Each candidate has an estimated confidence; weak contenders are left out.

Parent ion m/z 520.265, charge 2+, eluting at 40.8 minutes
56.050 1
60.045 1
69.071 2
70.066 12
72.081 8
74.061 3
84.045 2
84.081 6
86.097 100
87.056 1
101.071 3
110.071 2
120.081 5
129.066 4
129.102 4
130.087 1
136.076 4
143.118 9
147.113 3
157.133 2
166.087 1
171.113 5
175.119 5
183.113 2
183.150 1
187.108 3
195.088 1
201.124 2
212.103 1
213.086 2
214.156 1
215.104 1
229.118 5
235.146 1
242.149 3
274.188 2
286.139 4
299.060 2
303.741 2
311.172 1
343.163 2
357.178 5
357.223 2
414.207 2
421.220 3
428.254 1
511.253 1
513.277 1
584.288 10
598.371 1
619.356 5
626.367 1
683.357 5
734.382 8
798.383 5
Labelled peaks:
y1: 175.119
y2: 274.188
y3: 421.220
y4: 584.288
y5: 683.357
y6: 798.383
b2: 129.066
b3: 242.149
b4: 357.178
y3-CH4SO: 357.223
y5-CH4SO: 619.356
y6-CH4SO: 734.382
a2: 101.071
a3: 214.156
int(GI-CO): 143.118
int(GI): 171.113
int(DV-CO): 187.108
int(ID-CO): 201.124
int(DV): 215.104
int(ID): 229.118
int(GID): 286.139
V immonium: 72.081
L/I immonium: 86.097
Y immonium: 136.076
Call: AGIDVYM[+15.9949]VR [secure, 99%]
PTMs: oxidation on M7; Chemical formula: C45H74N12O14S; Calculated mass: 1038.5168 Da; Bonds covered: 7 of 8; Precursor neutral mass: 1038.515 Da; Order taken from the database: A1-G2
Probably mixed in: RQEVLPDPIYNSK (3+, m/z 520.28): y1 147.113, b3 414.207, y4 511.253, b4 513.277, b5 626.367

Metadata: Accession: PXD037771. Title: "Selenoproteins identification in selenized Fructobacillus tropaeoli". Species sampled: Fructobacillus tropaeoli. Sample details: strain: CRL 2034; material: cell-free extract; medium: MRSf; time: 24 h growth; extract: size-exclusion chromatography selenium peak fraction, trypsin digest. The peptides result from digestion with trypsin. Setup: Q Exactive HF, HCD.